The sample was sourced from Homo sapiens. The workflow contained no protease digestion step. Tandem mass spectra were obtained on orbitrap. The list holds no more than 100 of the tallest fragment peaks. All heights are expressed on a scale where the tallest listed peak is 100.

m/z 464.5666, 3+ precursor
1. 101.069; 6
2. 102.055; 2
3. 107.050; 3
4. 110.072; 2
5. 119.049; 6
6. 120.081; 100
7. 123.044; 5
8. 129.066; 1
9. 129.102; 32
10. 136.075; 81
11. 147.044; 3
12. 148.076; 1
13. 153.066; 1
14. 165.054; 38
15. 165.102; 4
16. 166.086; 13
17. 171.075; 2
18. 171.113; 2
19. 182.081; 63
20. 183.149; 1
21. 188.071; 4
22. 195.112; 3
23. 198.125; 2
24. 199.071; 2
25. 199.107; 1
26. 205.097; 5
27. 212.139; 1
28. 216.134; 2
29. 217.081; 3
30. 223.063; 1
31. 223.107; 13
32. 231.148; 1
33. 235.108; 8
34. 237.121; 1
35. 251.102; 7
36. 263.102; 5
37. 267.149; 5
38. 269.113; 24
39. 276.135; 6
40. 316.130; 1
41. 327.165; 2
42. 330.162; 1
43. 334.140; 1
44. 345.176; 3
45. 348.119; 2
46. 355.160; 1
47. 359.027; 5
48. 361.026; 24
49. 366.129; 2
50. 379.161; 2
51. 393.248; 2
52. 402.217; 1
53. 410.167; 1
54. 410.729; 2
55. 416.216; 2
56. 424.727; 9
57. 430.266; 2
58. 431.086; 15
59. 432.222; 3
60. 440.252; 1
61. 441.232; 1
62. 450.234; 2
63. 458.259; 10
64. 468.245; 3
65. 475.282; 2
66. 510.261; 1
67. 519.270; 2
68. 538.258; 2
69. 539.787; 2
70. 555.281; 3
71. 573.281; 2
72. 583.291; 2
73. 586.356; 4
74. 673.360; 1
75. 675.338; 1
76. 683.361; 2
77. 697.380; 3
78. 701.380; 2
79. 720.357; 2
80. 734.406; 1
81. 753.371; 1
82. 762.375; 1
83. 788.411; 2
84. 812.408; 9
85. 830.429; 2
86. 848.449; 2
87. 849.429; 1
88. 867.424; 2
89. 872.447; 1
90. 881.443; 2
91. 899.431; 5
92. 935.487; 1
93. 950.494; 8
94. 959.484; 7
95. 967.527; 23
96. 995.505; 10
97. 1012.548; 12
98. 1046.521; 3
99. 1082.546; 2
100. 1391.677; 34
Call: KSELKDFFQSY
Estimated confidence: 99%
Mods: none
Calculated mass: 1390.6769 Da
Error: +0.8 ppm
Matched intensity: 53%
Bond coverage: 8 of 10
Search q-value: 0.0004
From protein: Ras GTPase-activating protein-binding protein 1 (G3BP1, Q13283)
Position in protein: 353-363
Protein's organism: Homo sapiens
Annotation:
* 182.081 = y1+
* 269.113 = y2+
* 216.134 = b2+
* 345.176 = b3+
* 458.259 = b4+
* 586.356 = b5+
* 701.380 = b6+
* 848.449 = b7+
* 424.727 = b7++
* 251.102 = y2-H2O+
* 379.161 = y3-H2O+
* 198.125 = b2-H2O+
* 199.107 = b2-NH3+
* 327.165 = b3-H2O+
* 440.252 = b4-H2O+
* 441.232 = b4-NH3+
* 416.216 = b7-NH3++
* 430.266 = a4+
* 1391.677 = precursor+
* 199.071 = internal SE-H2O
* 217.081 = internal SE
* 235.108 = internal DF-CO
* 263.102 = internal DF
* 276.135 = internal FQ
* 330.162 = internal SEL
* 410.167 = internal DFF
* 101.069 = immonium Q
* 102.055 = immonium E
* 120.081 = immonium F
* 136.075 = immonium Y